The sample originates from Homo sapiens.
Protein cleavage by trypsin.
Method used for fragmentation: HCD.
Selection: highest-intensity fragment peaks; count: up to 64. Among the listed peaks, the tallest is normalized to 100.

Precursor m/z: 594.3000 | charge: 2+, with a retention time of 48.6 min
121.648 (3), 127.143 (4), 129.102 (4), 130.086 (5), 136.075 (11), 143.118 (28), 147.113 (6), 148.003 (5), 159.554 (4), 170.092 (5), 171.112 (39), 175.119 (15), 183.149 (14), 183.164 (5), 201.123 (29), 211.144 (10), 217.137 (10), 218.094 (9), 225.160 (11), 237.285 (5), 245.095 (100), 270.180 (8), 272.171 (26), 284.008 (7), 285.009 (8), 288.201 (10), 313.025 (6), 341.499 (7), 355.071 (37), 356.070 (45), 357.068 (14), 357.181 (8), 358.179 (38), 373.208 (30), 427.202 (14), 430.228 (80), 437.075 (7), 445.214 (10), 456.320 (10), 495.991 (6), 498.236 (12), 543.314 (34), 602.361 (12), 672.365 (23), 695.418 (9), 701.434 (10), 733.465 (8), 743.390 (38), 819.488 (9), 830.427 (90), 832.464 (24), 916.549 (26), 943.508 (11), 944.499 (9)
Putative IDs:
#1 [+42.0106]-AMLSAELGPEK (confidence 0.99)
Modifications: acetylation on the N-terminus
Chemical formula: C51H86N12O18S
Theoretical neutral mass: 1186.5904 Da
Intensity explained: 56%
Bond coverage: 7 of 10
Protein match: Ras and Rab interactor 1 (RIN1, Q13671)
Observed mass: 1186.585 Da
Residues the ladder does not order: A1-M2, A5-E6, P9-E10
Peak labels:
147.113  y1+
373.208  y3+
430.228  y4+
543.314  y5+
743.390  y7+
830.427  y8+
943.508  y9+
245.095  b2+
358.179  b3+
445.214  b4+
129.102  y1-H2O+
130.086  y1-NH3+
427.202  b4-H2O+
498.236  b5-H2O+
143.118  internal-LG-CO
171.112  internal-LG
201.123  internal-LS